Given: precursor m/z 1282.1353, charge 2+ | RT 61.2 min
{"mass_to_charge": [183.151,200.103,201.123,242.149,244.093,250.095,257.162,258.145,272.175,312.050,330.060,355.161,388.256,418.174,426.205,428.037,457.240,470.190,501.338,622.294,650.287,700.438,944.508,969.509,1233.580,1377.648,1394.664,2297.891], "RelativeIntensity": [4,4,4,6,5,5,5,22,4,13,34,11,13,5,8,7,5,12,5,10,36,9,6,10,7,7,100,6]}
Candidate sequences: {"SPVNDHPLC(cam)LFNPQEDAQILQK": "90%"}
Modifications: carbamidomethylation on C9; Calculated monoisotopic mass: 2562.2537 Da; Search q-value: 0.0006; Neutral mass: 2562.256 Da; Order taken from the database: S1-H6, P7-N12, P13-Q14, E15-D16, A17-Q18, L20-K22
Fragment matches:
200.103: int. AQ
242.149: int. QI
257.162: y2-H2O+
258.145: y2-NH3+
355.161: int. PQE
388.256: y3+
470.190: int. PQED
501.338: y4+
622.294: a6+
650.287: b6+
700.438: y6+
944.508: y8+
1377.648: b12-NH3+
1394.664: b12+

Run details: The protein sample was treated with trypsin for digestion.